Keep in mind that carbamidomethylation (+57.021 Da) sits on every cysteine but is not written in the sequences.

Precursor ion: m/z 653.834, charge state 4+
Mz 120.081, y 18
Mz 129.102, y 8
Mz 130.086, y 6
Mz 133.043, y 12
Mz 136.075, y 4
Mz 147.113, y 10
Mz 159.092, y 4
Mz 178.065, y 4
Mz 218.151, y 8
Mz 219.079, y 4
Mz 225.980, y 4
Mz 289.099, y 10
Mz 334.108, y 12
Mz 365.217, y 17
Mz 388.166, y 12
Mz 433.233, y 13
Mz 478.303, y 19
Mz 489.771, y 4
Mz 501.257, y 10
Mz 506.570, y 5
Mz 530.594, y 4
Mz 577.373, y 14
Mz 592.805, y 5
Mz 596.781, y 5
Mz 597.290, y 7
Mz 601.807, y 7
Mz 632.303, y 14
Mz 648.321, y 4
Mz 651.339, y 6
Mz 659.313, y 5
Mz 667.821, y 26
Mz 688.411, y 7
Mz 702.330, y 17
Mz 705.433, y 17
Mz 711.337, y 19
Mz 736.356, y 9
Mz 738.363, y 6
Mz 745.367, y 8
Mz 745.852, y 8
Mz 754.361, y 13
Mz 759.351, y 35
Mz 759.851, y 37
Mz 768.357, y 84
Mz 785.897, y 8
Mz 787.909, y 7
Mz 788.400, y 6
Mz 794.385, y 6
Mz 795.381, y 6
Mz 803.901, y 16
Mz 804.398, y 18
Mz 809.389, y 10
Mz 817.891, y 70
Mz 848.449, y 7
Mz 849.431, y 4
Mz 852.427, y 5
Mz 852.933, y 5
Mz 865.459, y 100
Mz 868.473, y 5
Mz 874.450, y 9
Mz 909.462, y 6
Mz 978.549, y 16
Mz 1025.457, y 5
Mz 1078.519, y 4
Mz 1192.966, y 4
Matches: {"AM(ox)DPHLLFHNAASNVICQVLFAK": "secure"}
Mods: oxidation on M2
Chemical formula: C117H182N32O32S2
Monoisotopic mass: 2611.3039 Da
Bond coverage: 17 of 22
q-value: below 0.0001
Precursor neutral mass: 2611.307 Da
Residues whose order the peaks leave open: A1-M2, P4-L7, F8-H9
Annotated peaks:
120.081  imm(F)
129.102  y1-H2O
130.086  y1-NH3
133.043  imm(C(cam))
147.113  y1
218.151  y2
219.079  b2
289.099  int CQ
334.108  b3
365.217  y3
388.166  int CQV
433.233  y7++
478.303  y4
489.771  y8++
577.373  y5
596.781  b10++
632.303  b11++
659.313  b12-NH3++
667.821  b12++
688.411  y6-NH3
702.330  b13-H2O++
705.433  y6
711.337  b13++
759.351  b14-H2O++
759.851  b14-NH3++
768.357  b14++
794.385  b7
809.389  b15-NH3++
817.891  b15++
848.449  y7-NH3
865.459  y7
874.450  b16++
978.549  y8
1078.519  b9

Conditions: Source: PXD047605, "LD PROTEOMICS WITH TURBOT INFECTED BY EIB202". The sample under study is from Scophthalmus maximus. The sample: material: liver lipid droplets; time: 48 hours post-injection; treatment: PBS injection (control). The digestion used trypsin. Instrument and fragmentation method: Q Exactive HF, HCD.